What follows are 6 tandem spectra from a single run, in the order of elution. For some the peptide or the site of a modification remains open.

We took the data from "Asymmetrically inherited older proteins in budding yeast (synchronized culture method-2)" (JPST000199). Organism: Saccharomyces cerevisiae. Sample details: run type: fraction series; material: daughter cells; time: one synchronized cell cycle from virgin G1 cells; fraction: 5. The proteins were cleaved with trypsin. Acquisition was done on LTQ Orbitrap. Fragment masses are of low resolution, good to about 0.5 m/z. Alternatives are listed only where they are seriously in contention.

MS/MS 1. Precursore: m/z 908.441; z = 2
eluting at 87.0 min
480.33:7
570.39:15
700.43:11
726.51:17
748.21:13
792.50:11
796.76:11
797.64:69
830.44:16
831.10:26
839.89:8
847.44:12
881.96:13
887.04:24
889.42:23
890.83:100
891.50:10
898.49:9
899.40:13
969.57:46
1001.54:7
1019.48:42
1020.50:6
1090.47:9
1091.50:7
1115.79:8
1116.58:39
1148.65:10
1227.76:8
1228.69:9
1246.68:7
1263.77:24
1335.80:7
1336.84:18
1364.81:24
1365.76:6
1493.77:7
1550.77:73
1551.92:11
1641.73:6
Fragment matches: y4 570.39; y6 +GV 726.51; y7 +A 797.64; y9 +GD 969.57; y10 +F 1116.58; y11 +F 1263.77; y12 +T 1364.81; y13 +E 1493.77; y14 +G 1550.77; y15++ +Q 839.89; b6 700.43; b7 +F 847.44; b9 +GD 1019.48; b10 +A 1090.47; y15-H2O++ 831.10; b7-NH3 830.44; b9-H2O 1001.54; b12-H2O 1228.69; p-H2O++ 899.40; b9 isotope 1020.50; b10 isotope 1091.50; y14 isotope 1551.92
Suggested sequence: HQGETFFGDAGVFLER[Label:13C(6)]
Certainty: 99%
Cleavages seen: 10 of 15; Residues the ladder does not order: G8-D9, G11-V12, F13-R16

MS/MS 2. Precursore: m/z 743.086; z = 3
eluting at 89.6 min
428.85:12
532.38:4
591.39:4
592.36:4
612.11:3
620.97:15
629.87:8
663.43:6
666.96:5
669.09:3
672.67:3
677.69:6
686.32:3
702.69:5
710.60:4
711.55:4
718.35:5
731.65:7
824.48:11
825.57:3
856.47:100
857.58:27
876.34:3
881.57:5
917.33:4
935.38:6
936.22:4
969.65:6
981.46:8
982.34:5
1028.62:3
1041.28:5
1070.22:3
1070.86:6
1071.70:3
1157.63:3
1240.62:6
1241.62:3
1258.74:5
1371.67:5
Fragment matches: y11 1157.63; y8++ or b8++ 428.85; b12-H2O++ or y12-H2O++ 620.97; y8 or b8 856.47
Suggested sequence: AIQTISELLTTSLTAADIRIP
Certainty: 70%

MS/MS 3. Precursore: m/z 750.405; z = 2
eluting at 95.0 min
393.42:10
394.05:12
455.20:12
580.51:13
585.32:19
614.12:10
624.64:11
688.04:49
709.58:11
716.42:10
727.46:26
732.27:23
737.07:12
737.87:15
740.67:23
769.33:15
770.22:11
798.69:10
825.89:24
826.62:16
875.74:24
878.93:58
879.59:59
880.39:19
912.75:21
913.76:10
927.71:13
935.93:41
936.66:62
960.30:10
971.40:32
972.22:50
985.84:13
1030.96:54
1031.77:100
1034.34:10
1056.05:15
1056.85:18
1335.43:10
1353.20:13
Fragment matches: y5 580.51; y6 +F 727.46; y7 +A 798.69; y8 +E 927.71; y9 +E 1056.85; y6-H2O 709.58
Suggested sequence: GSISVEEAFNTLVK[Label:13C(6)]
Certainty: 85%
Cleavages seen: 5 of 13; Residues the ladder does not order: G1-V5, N10-K14

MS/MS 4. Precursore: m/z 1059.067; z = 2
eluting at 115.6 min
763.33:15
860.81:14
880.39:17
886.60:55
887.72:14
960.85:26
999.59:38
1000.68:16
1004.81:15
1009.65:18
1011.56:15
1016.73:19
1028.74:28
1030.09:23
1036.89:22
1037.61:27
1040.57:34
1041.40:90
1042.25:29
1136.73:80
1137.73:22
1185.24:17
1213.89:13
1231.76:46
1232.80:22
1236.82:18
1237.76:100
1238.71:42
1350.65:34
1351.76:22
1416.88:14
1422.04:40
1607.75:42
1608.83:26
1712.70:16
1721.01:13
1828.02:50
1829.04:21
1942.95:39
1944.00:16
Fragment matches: y7 886.60; y8 +I 999.59; y9 +H 1136.73; y10 +T 1237.76; y11 +I 1350.65; y12 +A 1422.04; y14 +GE 1607.75; y15 +I 1721.01; y18++ +PTV 1009.65; b9 880.39; b12 +THI 1231.76; b12-H2O 1213.89; y7 isotope 887.72; y8 isotope 1000.68; y9 isotope 1137.73; b12 isotope 1232.80; y10 isotope 1238.71; y11 isotope 1351.76; y14 isotope 1608.83
Suggested sequence: VPTVIGEAITHINTLFDDR[Label:13C(6)]
Certainty: 99%
Cleavages seen: 9 of 18; Residues the ladder does not order: P2-V4, G6-E7, N13-R19

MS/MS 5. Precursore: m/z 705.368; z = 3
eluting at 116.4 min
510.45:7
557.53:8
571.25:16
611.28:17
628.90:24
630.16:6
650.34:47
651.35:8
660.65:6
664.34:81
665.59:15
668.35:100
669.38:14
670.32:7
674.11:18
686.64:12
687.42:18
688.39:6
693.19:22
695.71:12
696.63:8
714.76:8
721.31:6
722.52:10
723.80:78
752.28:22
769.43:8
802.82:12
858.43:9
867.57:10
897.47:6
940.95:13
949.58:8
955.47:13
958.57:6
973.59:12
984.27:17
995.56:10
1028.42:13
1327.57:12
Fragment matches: y6 674.11; y8 +AL 858.43; y9 +D 973.59; y17++ 958.57; b8 897.47; b9 +M 1028.42; b10++ +I 571.25; b11++ +D 628.90; b12 +A 1327.57; b12++ 664.34; b13++ +L 721.31; y7-H2O 769.43; y17-H2O++ 949.58
Suggested sequence: VVEFAITHMIDALGTEFSK[Label:13C(6)]
Certainty: 90%
Cleavages seen: 7 of 18; Residues the ladder does not order: E3-H8, G14-K19

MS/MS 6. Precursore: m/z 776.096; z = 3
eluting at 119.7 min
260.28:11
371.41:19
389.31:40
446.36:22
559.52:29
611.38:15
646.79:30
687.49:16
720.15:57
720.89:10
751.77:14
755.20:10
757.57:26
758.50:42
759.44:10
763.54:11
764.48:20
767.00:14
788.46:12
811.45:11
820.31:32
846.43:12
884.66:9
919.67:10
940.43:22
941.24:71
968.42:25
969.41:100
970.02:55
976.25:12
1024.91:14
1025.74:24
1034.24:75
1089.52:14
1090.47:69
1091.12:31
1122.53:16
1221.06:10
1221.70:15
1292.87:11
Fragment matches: -
Suggested sequence: none found